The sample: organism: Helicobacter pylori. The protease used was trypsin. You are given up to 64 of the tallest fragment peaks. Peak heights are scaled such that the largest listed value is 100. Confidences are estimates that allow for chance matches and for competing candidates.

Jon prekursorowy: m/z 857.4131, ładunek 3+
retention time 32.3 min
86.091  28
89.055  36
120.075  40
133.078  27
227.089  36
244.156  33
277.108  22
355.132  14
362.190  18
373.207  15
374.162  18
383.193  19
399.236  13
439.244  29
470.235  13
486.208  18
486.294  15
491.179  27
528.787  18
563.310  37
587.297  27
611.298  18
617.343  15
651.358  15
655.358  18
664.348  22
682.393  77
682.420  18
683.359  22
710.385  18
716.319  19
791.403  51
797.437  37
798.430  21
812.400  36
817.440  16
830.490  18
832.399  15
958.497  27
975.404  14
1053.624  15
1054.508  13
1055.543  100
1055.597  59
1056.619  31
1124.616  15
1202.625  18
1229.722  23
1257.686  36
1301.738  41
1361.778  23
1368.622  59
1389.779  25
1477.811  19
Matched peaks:
1055.597	y9
1368.622	b12
791.403	b7
563.310	b5
682.420	y6
1202.625	y10
373.207	y3
486.294	y4
Proposed sequence: SSFKLPMFDADEFPEFPVIEPK (0.90)
Calculated monoisotopic mass: 2569.2451 Da
Bond coverage: 7 of 21
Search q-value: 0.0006
Order not fixed by the main ion series: S1-L5, P6-M7, F8-E12, P14-F16, P17-V18, E20-K22